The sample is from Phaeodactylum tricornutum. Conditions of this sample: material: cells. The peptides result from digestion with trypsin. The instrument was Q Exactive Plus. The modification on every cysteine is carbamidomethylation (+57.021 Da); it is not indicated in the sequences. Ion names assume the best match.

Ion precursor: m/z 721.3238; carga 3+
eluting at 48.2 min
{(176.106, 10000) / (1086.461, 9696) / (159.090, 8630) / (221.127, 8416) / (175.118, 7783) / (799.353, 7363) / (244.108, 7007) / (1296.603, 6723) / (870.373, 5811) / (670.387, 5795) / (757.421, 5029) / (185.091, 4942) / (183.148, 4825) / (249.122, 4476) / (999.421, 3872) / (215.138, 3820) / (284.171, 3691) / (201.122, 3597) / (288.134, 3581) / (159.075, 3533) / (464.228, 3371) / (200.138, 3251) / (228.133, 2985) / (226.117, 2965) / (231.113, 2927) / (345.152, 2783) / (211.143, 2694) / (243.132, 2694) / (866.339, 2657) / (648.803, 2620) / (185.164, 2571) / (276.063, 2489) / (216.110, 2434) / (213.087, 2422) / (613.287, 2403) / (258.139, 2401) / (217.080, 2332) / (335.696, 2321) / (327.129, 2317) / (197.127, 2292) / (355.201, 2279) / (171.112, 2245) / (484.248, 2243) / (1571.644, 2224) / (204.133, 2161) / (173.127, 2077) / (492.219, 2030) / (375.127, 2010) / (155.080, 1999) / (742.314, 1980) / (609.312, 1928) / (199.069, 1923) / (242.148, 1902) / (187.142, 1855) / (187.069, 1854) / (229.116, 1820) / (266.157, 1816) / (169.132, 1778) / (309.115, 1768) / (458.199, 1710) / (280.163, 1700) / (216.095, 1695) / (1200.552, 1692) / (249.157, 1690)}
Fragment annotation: 159.090 Imm-W; 221.127 a2; 231.113 b2-18; 249.122 b2; 266.157 y2-18; 284.171 y2; 288.134 b3-18; 345.152 TGW internal; 355.201 y3; 375.127 VDC internal; 458.199 GWVD internal; 464.228 a4; 484.248 y4; 492.219 b4; 613.287 y5; 648.803 y12^2+; 799.353 y7; 866.339 b7; 999.421 y9; 1086.461 y10; 1296.603 y12; 1571.644 y14
Ranked matches:
* FTGWVDCPLSEAGEEEAHK, 99%
Mods: only the fixed ones; Cleavages seen: 11 of 18; Organism: Phaeodactylum tricornutum; Measured neutral mass: 2160.950 Da; Residues whose order the peaks leave open: F1-T2, G3-W4, D6-C7, P8-L9, E11-A12, G13-E14, H18-K19